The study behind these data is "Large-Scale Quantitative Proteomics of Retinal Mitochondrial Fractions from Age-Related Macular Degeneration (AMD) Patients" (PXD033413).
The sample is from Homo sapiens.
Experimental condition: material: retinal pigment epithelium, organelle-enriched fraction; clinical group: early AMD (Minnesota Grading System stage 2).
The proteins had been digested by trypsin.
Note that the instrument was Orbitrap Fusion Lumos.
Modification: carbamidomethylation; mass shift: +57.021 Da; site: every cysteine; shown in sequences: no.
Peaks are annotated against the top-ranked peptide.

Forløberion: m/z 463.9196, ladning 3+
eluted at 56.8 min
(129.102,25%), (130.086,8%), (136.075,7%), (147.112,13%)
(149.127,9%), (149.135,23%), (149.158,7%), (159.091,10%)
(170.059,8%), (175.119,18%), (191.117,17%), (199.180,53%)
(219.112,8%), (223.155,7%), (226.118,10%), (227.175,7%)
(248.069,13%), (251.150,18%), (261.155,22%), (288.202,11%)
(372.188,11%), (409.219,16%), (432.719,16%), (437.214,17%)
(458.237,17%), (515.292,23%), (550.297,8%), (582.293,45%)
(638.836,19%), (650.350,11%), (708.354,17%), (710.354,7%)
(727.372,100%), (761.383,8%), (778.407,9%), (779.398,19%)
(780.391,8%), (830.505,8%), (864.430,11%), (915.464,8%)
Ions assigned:
mz,ion
147.11,y1
515.29,y4
727.37,y6
864.43,y7
432.72,y7^2
582.29,y10^2
638.84,y11^2
227.18,b2
129.10,y1-18
130.09,y1-17
199.18,a2
223.16,int(LH-28)
251.15,int(LH)
437.21,int(GELH)
Match: IIGELHPDDRPK
P(correct): 99%
Modified residues: none
Elemental formula: C61H100N18O19
Calculated monoisotopic mass: 1388.7412 Da
Intensity explained: 54%
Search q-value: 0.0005
Protein match: Cytochrome b5 (CYB5A, P00167)
Position in protein: 80-91
Precursor neutral mass: 1388.737 Da
Termini: one end was not made by the enzyme